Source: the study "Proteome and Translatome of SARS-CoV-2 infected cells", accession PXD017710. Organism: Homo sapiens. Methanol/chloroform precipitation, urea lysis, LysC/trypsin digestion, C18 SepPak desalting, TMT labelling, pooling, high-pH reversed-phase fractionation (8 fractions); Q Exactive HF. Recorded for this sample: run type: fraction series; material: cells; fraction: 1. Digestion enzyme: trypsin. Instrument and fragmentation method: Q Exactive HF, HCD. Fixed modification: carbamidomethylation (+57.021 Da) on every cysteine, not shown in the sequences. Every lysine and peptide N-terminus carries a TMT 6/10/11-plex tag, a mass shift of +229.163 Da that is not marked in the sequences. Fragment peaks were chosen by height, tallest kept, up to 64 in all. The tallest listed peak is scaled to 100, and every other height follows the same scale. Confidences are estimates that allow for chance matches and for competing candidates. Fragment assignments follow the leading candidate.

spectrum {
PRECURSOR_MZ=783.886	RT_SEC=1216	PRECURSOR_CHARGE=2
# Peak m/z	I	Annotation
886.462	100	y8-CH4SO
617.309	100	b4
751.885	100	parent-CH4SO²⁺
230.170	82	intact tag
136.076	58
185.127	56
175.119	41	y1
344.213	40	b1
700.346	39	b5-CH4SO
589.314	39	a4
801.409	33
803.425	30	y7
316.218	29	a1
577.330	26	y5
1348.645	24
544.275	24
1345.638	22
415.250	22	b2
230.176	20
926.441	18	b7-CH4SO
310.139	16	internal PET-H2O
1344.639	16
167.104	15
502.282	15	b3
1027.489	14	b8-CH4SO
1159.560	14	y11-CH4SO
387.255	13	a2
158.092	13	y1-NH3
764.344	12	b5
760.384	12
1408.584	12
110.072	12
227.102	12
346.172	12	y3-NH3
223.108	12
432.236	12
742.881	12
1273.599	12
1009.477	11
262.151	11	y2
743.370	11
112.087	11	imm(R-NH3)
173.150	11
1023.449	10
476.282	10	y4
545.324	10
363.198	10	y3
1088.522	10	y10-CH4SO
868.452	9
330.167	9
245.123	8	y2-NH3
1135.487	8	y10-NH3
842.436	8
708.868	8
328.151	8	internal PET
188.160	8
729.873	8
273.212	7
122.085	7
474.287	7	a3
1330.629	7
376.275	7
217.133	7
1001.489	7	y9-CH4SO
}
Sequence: NASDM(ox)PETITSR
Confidence in the match: secure
Could also be: none
Elemental formula: C60[13C]4H108N17[15N]O25S; Theoretical neutral mass: 1565.7558 Da; Share of listed intensity explained: 63%; Bonds covered: 10 of 11; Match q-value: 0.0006; Protein match: Signal peptide peptidase (HM13, Q8TCT9); Protein's organism: Homo sapiens; Neutral mass: 1565.757 Da; Order taken from the database: P6-E7